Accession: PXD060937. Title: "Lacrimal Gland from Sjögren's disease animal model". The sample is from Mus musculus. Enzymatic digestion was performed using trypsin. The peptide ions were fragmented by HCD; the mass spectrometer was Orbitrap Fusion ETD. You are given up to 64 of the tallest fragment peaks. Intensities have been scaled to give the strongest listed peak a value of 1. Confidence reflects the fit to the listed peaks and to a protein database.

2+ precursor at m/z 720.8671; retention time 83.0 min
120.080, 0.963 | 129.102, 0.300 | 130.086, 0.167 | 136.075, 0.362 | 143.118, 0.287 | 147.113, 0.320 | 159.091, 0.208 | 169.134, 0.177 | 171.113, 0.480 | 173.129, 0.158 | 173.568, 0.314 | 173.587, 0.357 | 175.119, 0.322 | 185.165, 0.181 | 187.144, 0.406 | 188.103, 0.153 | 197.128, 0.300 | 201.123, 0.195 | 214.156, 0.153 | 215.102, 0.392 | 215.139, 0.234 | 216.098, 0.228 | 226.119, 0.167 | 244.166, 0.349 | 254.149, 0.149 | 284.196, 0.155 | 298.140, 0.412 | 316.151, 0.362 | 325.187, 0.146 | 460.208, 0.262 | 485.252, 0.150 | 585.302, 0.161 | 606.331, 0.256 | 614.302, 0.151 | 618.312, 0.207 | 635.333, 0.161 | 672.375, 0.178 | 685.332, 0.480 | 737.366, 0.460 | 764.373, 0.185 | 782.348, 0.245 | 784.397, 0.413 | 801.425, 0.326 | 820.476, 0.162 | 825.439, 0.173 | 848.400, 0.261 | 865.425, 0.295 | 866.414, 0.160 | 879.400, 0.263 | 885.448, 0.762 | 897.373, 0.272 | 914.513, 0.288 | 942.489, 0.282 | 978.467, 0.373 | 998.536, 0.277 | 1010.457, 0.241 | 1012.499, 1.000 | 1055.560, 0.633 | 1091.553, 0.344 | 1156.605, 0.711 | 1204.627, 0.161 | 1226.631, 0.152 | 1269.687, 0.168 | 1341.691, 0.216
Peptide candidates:
* VDTIFQMMNTLK (99%)
PTMs: none | Formula: C63H105N15O19S2 | Calculated mass: 1439.7153 Da | Explained intensity: 28% | Bonds covered: 7 of 11 | Protein match: Caspase-1 (Casp1, P29452) | Protein positions: 257-268 | Species: Mus musculus | Measured neutral mass: 1439.720 Da | Order not fixed by the main ion series: V1-D2, M8-L11
Fragment ions:
immonium F	120.080
y(1)-H2O	129.102
y(1)-NH3	130.086
y(1)	147.113
b(2)	215.102
b(3)-H2O	298.140
b(3)	316.151
y(5)	606.331
y(6)	737.366
y(7)-NH3	848.400
y(7)	865.425
y(8)	1012.499
y(10)	1226.631
Further peaks fit a co-eluting peptide: VALTGLTVAEYFR, 2+, precursor 720.40. Ions: b(2) 171.113, y(1) 175.119, b(3) 284.196, y(3) 485.252, y(5) 685.332, y(6) 784.397, y(7) 885.448, y(8) 998.536, y(10) 1156.605, y(11) 1269.687